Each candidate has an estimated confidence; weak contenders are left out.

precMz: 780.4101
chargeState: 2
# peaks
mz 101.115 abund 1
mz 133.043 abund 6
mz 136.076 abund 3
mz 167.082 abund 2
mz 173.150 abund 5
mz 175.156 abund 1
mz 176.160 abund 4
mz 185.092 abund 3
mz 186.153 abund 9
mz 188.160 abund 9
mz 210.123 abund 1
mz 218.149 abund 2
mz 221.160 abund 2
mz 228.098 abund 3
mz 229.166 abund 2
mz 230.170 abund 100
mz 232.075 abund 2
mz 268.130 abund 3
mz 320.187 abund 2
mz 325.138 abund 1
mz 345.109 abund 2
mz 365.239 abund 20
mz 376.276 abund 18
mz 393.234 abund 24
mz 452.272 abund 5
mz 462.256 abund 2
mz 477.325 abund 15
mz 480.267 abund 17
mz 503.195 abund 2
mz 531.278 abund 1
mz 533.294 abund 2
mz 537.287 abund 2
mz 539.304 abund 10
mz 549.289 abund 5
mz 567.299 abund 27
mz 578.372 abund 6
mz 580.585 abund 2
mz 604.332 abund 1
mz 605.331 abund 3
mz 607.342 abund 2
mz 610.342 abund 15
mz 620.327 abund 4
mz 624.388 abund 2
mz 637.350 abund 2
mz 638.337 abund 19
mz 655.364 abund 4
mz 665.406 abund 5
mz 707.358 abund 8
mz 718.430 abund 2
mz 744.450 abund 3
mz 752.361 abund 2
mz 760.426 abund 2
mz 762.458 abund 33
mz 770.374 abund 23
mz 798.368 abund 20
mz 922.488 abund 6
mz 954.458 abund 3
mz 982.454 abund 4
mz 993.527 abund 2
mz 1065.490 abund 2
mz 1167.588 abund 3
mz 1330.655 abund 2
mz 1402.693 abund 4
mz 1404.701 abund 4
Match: (tmt)-YSSAC(cam)PSTTK(tmt)
ID confidence: 0.99
PTMs: a TMT 6/10/11-plex tag on the N-terminus, carbamidomethylation on C5 and a TMT 6/10/11-plex tag on K10
Calculated monoisotopic mass: 1558.8067 Da
Mass error: -0.7 ppm
Matched intensity: 82%
Backbone bonds with an ion: 9 of 9
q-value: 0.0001
Species: Homo sapiens
Assigned peaks:
133.043	imm C(cam)
136.076	imm Y
167.082	PS-H2O internal
185.092	PS internal
230.170	whole tag
232.075	AC(cam) internal
365.239	a1
376.276	y1
393.234	b1
452.272	a2
462.256	b2-H2O
477.325	y2
480.267	b2
539.304	a3
549.289	b3-H2O
567.299	b3
578.372	y3
610.342	a4
620.327	b4-H2O
638.337	b4
665.406	y4
744.450	y5-H2O
762.458	y5
770.374	a5
798.368	b5
922.488	y6
954.458	a7
982.454	b7
993.527	y7
1065.490	b8-H2O
1167.588	y9

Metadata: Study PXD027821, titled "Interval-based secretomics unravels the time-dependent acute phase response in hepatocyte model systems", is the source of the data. This sample is of Homo sapiens origin. Sample details: material: secretome (cell culture supernatant). The peptides come from proteins digested with trypsin. The mass spectrometer used for acquisition was Q Exactive.